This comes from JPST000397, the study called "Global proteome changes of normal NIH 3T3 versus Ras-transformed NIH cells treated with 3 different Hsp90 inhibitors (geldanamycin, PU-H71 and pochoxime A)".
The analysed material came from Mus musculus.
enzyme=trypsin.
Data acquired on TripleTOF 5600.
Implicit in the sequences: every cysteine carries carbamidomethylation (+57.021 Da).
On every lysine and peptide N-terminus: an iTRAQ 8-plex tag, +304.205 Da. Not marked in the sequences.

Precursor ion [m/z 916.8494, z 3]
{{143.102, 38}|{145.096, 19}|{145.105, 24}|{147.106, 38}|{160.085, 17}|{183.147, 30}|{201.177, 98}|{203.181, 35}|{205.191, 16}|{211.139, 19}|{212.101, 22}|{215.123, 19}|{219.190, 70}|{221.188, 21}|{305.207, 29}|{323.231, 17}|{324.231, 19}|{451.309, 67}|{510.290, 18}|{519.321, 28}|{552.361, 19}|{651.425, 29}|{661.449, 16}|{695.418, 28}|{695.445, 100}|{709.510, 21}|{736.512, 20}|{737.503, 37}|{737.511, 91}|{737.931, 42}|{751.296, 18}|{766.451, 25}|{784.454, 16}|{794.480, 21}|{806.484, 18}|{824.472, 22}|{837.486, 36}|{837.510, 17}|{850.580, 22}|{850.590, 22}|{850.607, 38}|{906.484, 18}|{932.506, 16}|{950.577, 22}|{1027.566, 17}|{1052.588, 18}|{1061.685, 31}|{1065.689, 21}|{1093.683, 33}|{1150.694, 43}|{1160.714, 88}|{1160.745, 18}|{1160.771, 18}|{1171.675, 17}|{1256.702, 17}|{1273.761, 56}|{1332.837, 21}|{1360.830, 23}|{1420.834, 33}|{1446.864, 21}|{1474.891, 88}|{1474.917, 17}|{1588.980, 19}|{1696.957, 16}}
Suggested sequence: KIPNPDFFEDLEPFK (high)
Chemical formula: C109[13C]21H198N27[15N]3O34 | Calculated mass: 2747.5302 Da | Share of listed intensity explained: 27% | Backbone bonds with an ion: 11 of 14 | Precursor neutral mass: 2747.526 Da
Labelled peaks:
451.309,y(1)
695.445,y(3)
709.510,a(1)
737.511,b(1)
784.454,b(8)^2
824.472,y(4)
850.590,b(2)
906.484,b(10)^2
1027.566,b(12)^2
1052.588,y(6)
1061.685,b(4)
1273.761,b(6)
1420.834,b(7)
1696.957,b(9)